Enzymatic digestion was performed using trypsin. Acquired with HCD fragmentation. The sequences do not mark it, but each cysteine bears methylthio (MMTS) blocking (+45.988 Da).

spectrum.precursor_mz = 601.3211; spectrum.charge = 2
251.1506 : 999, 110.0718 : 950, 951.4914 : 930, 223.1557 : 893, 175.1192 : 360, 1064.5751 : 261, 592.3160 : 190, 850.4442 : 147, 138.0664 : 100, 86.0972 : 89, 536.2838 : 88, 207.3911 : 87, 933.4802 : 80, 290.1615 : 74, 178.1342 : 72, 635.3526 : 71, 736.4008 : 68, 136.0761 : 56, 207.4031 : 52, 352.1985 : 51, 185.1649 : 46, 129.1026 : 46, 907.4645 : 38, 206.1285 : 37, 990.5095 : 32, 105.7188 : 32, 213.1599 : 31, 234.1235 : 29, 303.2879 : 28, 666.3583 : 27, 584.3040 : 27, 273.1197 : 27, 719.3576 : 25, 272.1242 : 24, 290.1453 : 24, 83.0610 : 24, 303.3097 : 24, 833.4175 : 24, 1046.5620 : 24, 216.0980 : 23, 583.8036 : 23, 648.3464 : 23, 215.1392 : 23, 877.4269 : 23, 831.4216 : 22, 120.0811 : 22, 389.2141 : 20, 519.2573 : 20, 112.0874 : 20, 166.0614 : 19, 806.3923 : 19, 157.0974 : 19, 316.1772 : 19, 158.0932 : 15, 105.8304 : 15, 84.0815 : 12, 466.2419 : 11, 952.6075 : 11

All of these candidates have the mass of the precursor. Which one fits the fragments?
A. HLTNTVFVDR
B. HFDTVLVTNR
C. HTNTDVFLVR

Option A: HLTNTVFVDR.

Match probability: 99%
Fragment matches: [(251.1506, "b2"), (110.0718, "Imm-H"), (951.4914, "y8"), (223.1557, "a2"), (175.1192, "y1"), (1064.5751, "y9"), (592.3160, "p-H2O(2+)"), (850.4442, "y7"), (86.0972, "Imm-L/I"), (536.2838, "y4"), (933.4802, "y8-H2O"), (635.3526, "y5"), (736.4008, "y6"), (352.1985, "b3"), (666.3583, "b6"), (273.1197, "y2-NH3"), (290.1453, "y2"), (833.4175, "y7-NH3"), (1046.5620, "y9-H2O"), (216.0980, "internal-TN"), (648.3464, "b6-H2O"), (215.1392, "internal-LT"), (120.0811, "Imm-F"), (389.2141, "y3"), (519.2573, "y4-NH3"), (112.0874, "Imm-R-NH3"), (158.0932, "y1-NH3"), (466.2419, "b4")]